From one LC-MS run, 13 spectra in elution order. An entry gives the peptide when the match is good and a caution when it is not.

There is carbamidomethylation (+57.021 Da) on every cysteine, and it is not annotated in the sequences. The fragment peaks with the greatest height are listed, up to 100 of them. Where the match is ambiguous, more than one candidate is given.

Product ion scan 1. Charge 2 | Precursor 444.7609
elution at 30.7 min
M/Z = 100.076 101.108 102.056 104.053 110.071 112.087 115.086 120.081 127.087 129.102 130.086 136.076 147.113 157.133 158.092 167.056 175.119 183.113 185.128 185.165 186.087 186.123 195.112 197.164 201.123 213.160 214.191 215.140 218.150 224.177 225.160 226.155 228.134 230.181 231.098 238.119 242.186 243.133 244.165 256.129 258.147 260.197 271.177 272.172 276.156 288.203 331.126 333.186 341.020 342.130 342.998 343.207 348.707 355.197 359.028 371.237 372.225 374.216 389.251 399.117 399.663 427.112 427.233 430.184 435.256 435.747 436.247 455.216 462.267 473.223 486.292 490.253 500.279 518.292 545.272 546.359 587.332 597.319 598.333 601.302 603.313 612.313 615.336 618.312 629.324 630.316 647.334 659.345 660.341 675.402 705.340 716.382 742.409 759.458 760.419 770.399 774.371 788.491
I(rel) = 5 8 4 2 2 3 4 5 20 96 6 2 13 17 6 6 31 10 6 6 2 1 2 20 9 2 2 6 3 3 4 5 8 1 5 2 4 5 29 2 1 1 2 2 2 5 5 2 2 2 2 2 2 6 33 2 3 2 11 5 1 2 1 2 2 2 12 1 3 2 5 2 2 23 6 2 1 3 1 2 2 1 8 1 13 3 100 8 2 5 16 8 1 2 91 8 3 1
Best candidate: KLEETLR
Chance of being right: 50%
Close rivals: KIEETLR [50%]
These differ only by I and L, which have the same mass.
Matched peaks under the best match: y1 (175.12) | y2 (288.20) | y3 (389.25) | y4 (518.29) | y5 (647.33) | y6 (760.42) | b2 (242.19) | y1-NH3 (158.09) | y2-NH3 (271.18) | y3-H2O (371.24) | y3-NH3 (372.23) | y4-H2O (500.28) | y5-H2O (629.32) | y5-NH3 (630.32) | y6-H2O (742.41) | b2-H2O (224.18) | b2-NH3 (225.16) | a1 (101.11) | a2 (214.19) | precursor-NH3++ (436.25) | int. TL (215.14) | int. ET (231.10) | int. LE (243.13) | int. LEET (473.22) | E immonium (102.06) | R-NH3 immonium (112.09)

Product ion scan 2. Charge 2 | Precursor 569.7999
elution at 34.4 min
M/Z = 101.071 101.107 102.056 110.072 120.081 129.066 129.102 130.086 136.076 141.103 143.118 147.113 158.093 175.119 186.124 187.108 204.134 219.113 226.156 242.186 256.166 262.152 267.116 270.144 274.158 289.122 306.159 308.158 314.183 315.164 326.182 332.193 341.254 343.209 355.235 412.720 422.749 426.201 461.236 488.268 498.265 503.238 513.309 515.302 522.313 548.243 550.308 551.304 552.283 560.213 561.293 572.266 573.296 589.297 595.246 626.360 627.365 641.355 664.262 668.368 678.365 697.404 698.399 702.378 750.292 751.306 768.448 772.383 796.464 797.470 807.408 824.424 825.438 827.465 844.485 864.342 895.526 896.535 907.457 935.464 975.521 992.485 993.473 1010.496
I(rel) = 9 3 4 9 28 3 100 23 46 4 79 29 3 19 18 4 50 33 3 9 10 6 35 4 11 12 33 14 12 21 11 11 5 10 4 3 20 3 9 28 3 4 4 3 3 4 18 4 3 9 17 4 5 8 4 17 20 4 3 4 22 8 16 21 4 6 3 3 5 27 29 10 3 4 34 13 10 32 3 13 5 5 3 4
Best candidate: KGEFDMVKGK
Chance of being right: 40%
Matched peaks: y1 (147.11) | y2 (204.13) | y7 (824.42) | y7++ (412.72) | y9 (1010.50) | b2 (186.12) | b3 (315.16) | b8 (935.46) | b9 (992.49) | y1-H2O (129.10) | y1-NH3 (130.09) | y2-NH3 (187.11) | y7-NH3 (807.41) | y9-NH3 (993.47) | a1 (101.11) | E immonium (102.06) | F immonium (120.08)

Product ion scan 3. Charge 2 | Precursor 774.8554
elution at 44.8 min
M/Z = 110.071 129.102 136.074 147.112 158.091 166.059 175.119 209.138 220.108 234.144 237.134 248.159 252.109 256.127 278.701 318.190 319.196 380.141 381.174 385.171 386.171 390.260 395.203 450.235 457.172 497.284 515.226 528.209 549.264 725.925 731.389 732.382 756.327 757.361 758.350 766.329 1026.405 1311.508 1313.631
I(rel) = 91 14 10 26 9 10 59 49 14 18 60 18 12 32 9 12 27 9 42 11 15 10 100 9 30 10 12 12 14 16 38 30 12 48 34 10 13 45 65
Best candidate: none found

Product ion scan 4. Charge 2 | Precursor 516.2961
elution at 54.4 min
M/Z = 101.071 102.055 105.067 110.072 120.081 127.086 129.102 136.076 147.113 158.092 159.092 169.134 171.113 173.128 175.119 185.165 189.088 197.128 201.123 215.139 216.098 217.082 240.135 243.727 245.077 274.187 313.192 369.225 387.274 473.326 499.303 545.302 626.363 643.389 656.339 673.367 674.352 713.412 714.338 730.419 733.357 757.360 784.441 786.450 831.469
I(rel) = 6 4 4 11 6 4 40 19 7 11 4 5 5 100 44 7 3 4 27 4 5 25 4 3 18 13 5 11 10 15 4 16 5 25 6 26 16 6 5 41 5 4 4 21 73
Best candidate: SLTSQQLVR
Chance of being right: 90%
Error: +0.5 ppm; Intensity explained: 55%
Matched peaks: y1 (175.12) | y2 (274.19) | y3 (387.27) | y5 (643.39) | y6 (730.42) | y7 (831.47) | b2 (201.12) | y1-NH3 (158.09) | y5-NH3 (626.36) | a2 (173.13) | int. TS (189.09) | int. LT-H2O (197.13) | int. LT (215.14) | int. SQ (216.10) | Q immonium (101.07)

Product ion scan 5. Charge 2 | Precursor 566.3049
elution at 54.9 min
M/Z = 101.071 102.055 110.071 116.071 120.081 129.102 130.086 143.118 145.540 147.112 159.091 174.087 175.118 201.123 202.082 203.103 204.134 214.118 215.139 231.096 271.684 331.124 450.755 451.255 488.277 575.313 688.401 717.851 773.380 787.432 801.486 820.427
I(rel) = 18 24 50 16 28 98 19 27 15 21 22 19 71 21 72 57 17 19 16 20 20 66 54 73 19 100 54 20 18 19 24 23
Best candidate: NSELLSGQVGK
Chance of being right: 98%
Error: +1.8 ppm; Intensity explained: 48%
Matched peaks: y1 (147.11) | y2 (204.13) | y5 (488.28) | y6 (575.31) | y7 (688.40) | y8 (801.49) | b2 (202.08) | b3 (331.12) | y1-H2O (129.10) | y1-NH3 (130.09) | a2 (174.09) | Q immonium (101.07) | E immonium (102.06)

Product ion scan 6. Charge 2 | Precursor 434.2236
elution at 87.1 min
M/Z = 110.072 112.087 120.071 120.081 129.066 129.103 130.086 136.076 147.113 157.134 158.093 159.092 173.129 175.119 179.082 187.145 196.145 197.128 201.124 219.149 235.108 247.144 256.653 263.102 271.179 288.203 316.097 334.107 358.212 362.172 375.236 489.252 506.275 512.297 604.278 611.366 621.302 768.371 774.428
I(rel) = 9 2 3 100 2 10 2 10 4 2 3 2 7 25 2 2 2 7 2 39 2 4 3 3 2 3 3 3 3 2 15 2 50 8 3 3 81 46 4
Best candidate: VFDKCAK
Chance of being right: 55%
Matched peaks: y1 (147.11) | y4 (506.28) | y5 (621.30) | y6 (768.37) | b2 (247.14) | b3 (362.17) | y1-H2O (129.10) | y1-NH3 (130.09) | y2-NH3 (201.12) | y4-NH3 (489.25) | y5-NH3 (604.28) | a2 (219.15) | int. FD-CO (235.11) | int. FD (263.10) | F immonium (120.08)

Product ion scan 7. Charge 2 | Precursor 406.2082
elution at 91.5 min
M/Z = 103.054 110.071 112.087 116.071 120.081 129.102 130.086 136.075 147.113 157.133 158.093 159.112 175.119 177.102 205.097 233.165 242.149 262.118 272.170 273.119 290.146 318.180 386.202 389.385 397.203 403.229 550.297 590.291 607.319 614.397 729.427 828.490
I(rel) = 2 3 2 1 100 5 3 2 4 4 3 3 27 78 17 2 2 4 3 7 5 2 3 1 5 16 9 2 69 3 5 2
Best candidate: GFGFVER
Chance of being right: 70%
Matched peaks: y1 (175.12) | y3 (403.23) | y4 (550.30) | y5 (607.32) | b2 (205.10) | b3 (262.12) | y1-NH3 (158.09) | y3-NH3 (386.20) | y5-NH3 (590.29) | a2 (177.10) | precursor-H2O++ (397.20) | R-NH3 immonium (112.09) | F immonium (120.08)

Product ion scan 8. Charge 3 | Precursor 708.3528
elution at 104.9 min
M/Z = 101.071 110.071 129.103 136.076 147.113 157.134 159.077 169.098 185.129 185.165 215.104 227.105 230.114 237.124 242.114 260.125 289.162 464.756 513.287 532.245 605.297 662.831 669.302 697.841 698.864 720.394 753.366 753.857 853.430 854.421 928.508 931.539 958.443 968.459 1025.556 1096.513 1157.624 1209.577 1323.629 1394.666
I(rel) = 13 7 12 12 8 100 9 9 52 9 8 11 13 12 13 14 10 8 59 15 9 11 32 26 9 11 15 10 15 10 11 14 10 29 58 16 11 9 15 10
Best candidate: unassigned

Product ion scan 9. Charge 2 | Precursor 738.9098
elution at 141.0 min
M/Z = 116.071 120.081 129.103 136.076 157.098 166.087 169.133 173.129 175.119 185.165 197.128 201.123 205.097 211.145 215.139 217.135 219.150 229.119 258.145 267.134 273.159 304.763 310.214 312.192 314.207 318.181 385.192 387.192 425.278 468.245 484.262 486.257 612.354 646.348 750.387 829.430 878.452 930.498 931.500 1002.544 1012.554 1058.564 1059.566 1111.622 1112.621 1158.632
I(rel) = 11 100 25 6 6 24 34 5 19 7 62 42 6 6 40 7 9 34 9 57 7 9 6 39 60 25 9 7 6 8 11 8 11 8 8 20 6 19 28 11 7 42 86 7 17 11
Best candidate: unknown

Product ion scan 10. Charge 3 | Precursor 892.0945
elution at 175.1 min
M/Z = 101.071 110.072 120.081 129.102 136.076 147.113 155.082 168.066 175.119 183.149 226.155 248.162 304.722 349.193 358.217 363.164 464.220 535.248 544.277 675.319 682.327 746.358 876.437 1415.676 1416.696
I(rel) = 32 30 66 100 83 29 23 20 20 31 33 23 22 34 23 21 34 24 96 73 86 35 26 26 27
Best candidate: not identified

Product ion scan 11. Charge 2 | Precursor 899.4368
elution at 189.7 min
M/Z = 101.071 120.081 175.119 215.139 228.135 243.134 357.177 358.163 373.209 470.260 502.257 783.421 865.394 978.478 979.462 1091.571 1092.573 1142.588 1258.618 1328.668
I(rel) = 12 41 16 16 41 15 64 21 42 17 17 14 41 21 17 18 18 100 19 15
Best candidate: LEDFMALLAYEEPEK
Chance of being right: 98%
Error: +2.7 ppm; Intensity explained: 44%
Matched peaks: y3 (373.21) | y4 (502.26) | y7 (865.39) | y8 (978.48) | y9 (1091.57) | b2 (243.13) | b3 (358.16) | a2 (215.14) | F immonium (120.08) | y9 M+1 (1092.57)

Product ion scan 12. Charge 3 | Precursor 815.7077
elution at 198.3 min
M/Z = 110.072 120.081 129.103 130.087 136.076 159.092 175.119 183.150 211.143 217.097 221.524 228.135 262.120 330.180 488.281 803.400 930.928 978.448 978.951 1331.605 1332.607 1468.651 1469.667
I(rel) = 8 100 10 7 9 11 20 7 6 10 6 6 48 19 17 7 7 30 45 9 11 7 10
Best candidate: FNLDPFNEHNDADLWEALER
Chance of being right: 90%
Error: -0.8 ppm; Intensity explained: 76%
Matched peaks: y1 (175.12) | y4 (488.28) | y6 (803.40) | y11 (1331.61) | y16++ (978.45) | b2 (262.12) | int. NL (228.14) | H immonium (110.07) | F immonium (120.08) | W immonium (159.09) | y16++ M+1 (978.95) | y11 M+1 (1332.61)

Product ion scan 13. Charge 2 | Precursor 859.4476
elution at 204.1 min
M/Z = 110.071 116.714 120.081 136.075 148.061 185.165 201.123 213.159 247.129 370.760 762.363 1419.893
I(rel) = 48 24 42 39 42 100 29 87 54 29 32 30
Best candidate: VLSPAEIKDFLEEVE
Chance of being right: 60%
Matched peaks: y1 (148.06) | y2 (247.13) | b2 (213.16) | a2 (185.17) | int. LS (201.12) | F immonium (120.08)

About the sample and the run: The proteins underwent trypsin digestion. Instrument of acquisition: Q Exactive.